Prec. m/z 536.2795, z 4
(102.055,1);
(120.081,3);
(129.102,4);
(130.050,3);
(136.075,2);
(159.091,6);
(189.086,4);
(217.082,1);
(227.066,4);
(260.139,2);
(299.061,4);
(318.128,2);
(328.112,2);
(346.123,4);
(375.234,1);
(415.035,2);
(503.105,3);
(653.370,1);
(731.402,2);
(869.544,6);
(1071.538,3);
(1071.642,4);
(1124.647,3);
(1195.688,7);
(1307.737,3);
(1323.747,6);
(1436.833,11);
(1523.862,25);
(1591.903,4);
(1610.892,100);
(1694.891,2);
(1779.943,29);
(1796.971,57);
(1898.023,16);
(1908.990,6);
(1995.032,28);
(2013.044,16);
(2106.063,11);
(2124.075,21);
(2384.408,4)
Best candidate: (+42.01)-SDTWSSIQAHKKQLDSLR (near certain, 99%)
Mods: acetylation on the N-terminus
Chemical formula: C92H148N28O31
Intensity explained: 78%
Cleavages seen: 11 of 17
Source protein: mRNA m(6)A methyltransferase (METTL3, A6QQV4)
Position in protein: 2-19
Protein's organism: Bos taurus
Neutral mass: 2141.089 Da
Labelled peaks: 375.234 (y3), 731.402 (y6), 1124.647 (y9), 1195.688 (y10), 1323.747 (y11), 1436.833 (y12), 1523.862 (y13), 1610.892 (y14), 1796.971 (y15), 1898.023 (y16), 2013.044 (y17), 130.050 (b1), 346.123 (b3), 653.370 (y11-H2O++), 1779.943 (y15-NH3), 1995.032 (y17-H2O), 227.066 (b2-H2O), 328.112 (b3-H2O), 102.055 (a1), 217.082 (a2), 318.128 (a3), 159.091 (W immonium)

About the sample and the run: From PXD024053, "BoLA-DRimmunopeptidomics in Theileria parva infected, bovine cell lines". organism=Bos taurus. A protease was not used on the sample before the peptides were measured.